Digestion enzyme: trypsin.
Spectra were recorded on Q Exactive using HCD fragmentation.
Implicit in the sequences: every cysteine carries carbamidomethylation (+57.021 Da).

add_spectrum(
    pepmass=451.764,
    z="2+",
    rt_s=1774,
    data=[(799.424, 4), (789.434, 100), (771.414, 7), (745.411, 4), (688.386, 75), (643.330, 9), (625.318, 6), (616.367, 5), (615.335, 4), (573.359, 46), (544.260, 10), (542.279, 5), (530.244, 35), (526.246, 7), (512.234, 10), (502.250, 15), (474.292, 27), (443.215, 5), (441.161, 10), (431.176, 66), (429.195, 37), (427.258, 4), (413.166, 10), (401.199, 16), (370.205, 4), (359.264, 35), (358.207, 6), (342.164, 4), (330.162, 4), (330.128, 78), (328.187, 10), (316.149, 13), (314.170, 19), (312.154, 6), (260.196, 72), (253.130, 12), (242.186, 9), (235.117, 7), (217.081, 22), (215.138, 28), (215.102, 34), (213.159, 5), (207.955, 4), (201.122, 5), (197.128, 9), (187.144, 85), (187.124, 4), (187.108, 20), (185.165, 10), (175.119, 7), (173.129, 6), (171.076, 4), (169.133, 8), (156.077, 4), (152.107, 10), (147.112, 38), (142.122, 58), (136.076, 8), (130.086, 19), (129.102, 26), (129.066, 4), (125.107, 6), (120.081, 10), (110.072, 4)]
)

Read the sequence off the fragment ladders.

The neutral mass of the precursor (m/z 451.764, 2+) is 901.513 Da.

y fragments, read from the C-terminus, starting with one water and one proton (19.018):
y1 147.112: +128.094 = K
y2 260.196: +113.084 = L/I
y3 359.264: +99.068 = V
y4 474.292: +115.028 = D
y5 573.359: +99.067 = V
y6 688.386: +115.027 = D
y7 789.434: +101.048 = T
From: last y ion; to: whole peptide (MH+); difference: 113.09 = L/I

Here is the b series, read from the N-terminus and starting from a proton (1.007):
b2 215.138: +214.131 = a gap that fits L/I + T (order open)
b3 330.162: +115.024 = D
b5 544.260: +214.098 = a gap that fits D + V (order open)
b6 643.330: +99.070 = V
Last b ion to whole peptide (MH+, less water): 241.18 = a gap that fits K + L/I (order open)

The matched peptide reads ITDVDVLK and has a calculated mass of 901.512 Da. The mass differences alone cannot distinguish L from I.

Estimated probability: 0.99
Annotated peaks:
  129.102 y1-H2O
  130.086 y1-NH3
  147.112 y1
  185.165 int. VL-CO
  187.108 int. DV-CO
  187.144 a2
  197.128 b2-H2O
  213.159 int. VL
  215.102 int. DV
  215.138 b2
  217.081 int. TD
  242.186 y2-H2O
  260.196 y2
  312.154 b3-H2O
  314.170 int. VDV
  316.149 int. TDV
  328.187 int. DVL
  330.128 int. DVD
  330.162 b3
  359.264 y3
  429.195 int. DVDV
  431.176 int. TDVD
  474.292 y4
  526.246 b5-H2O
  544.260 b5
  573.359 y5
  615.335 a6
  625.318 b6-H2O
  643.330 b6
  688.386 y6
  789.434 y7